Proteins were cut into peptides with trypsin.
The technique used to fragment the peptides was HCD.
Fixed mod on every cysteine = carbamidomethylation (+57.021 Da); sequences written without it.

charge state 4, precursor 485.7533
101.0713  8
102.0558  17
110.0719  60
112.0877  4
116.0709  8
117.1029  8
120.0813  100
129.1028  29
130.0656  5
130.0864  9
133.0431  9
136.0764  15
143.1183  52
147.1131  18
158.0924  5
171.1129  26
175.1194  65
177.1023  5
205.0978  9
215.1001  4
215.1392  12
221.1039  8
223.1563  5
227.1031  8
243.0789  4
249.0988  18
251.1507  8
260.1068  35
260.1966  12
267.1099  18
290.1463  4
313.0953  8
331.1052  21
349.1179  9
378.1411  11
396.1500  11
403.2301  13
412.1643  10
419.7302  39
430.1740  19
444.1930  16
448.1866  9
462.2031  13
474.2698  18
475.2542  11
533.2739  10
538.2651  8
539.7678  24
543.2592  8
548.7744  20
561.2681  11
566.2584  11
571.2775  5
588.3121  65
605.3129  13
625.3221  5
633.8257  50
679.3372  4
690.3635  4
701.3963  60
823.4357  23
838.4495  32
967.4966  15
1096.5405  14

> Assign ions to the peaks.
175.12,y1 +R
290.15,y2 +D
403.23,y3 +L
474.27,y4 +A
588.31,y5 +N
701.40,y6 +L
838.45,y7 +H
419.73,y7^2+
967.50,y8 +E
1096.54,y9 +E
548.77,y9^2+
605.31,y10^2+ +L
633.83,y11^2+ +G
690.36,y12^2+ +L
260.11,b2 +VC
448.19,b4 +ST
561.27,b5 +L
158.09,y1-NH3
539.77,y9-H2O^2+
430.17,b4-H2O
543.26,b5-H2O
533.27,a5
143.12,LG-CO internal
171.11,LG internal
215.14,TL internal
223.16,HL-CO internal
249.10,EH-H2O internal
251.15,HL internal
267.11,EH internal
331.11,CST-H2O internal
349.12,CST internal
378.14,EEH-H2O internal
396.15,EEH internal
462.20,CSTL internal
102.06,immonium E
110.07,immonium H
112.09,immonium R-NH3
133.04,immonium C(cam)

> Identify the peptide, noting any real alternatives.
VCSTLLGLEEHLNALDR
P(correct): 0.99